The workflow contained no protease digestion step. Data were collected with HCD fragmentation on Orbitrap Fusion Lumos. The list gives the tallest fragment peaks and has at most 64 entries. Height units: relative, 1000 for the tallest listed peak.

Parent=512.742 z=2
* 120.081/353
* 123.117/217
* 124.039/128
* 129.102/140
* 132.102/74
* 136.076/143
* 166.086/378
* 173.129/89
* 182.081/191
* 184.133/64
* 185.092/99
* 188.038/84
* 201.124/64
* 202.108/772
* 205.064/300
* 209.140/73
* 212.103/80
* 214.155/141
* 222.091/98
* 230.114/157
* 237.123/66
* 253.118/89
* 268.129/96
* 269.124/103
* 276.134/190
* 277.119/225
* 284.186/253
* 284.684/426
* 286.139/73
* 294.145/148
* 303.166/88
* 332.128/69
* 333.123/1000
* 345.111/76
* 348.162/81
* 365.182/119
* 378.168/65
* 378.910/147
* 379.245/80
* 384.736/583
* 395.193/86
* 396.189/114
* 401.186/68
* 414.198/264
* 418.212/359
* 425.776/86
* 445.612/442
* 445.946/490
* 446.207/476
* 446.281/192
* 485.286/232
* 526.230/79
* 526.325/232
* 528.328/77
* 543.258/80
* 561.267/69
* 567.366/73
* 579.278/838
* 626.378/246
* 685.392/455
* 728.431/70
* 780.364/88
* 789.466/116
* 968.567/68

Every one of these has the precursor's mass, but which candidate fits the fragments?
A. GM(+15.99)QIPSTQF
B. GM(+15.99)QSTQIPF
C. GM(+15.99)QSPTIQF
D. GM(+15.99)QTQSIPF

GM(+15.99)QIPSTQF, candidate A.

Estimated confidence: confident
Ion assignments:
120.081,imm(F)
166.086,y1
205.064,b2
268.129,PST-H2O internal
269.124,b3-CH4SO
276.134,y2-H2O
277.119,y2-NH3
286.139,PST internal
294.145,y2
333.123,b3
378.168,y3-NH3
395.193,y3
414.198,PSTQ internal
418.212,a4
446.207,b4
526.230,b5-NH3
543.258,b5
561.267,y5-H2O
579.278,y5